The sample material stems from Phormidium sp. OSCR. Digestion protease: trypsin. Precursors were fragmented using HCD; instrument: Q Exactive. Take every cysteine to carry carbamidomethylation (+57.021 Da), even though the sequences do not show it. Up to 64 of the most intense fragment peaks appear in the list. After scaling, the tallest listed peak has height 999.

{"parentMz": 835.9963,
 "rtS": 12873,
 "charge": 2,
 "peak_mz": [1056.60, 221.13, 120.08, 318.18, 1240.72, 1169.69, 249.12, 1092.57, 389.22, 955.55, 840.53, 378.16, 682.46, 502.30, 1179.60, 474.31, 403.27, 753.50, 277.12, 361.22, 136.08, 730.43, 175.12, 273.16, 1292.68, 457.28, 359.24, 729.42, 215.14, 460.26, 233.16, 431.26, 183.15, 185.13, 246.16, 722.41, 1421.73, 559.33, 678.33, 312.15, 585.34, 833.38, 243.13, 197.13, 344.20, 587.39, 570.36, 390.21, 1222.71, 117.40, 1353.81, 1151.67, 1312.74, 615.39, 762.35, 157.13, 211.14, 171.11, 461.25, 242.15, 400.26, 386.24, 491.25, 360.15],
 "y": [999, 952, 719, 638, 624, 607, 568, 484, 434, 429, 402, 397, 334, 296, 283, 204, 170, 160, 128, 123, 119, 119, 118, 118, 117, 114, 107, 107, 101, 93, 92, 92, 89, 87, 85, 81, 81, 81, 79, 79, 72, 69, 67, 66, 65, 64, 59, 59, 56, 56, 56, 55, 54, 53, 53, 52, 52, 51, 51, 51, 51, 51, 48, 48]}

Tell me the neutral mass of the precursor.
1669.978 Da. Working: subtract the proton mass 1.00728 from the m/z, then multiply by 2.

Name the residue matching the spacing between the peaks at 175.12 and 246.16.
Gap 71.04: alanine (A), residue mass 71.04.

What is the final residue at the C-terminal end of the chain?
Arginine (R).

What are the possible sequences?
LGFIALTDSAPLIIAR
How sure: 99%
Other contenders: none found

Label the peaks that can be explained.
175.12 y1; 246.16 y2; 359.24 y3; 682.46 y6; 753.50 y7; 840.53 y8; 955.55 y9; 1056.60 y10; 1169.69 y11; 1240.72 y12; 1353.81 y13; 171.11 b2; 318.18 b3; 431.26 b4; 502.30 b5; 615.39 b6; 1312.74 b13; 1151.67 y11-H2O; 1222.71 y12-H2O; 403.27 a4; 474.31 a5; 587.39 a6; 157.13 int. IA-CO; 183.15 int. PL-CO; 185.13 int. IA; 197.13 int. LT-H2O; 211.14 int. PL; 215.14 int. LT; 389.22 int. GFIA; 120.08 imm F
Apparently also in the isolation window: TFELSPSWYVEALK/2 at m/z 835.43, with 249.12 b2; 378.16 b3; 491.25 b4; 722.41 y6; 1092.57 y9; 1179.60 y10; 1292.68 y11; 1421.73 y12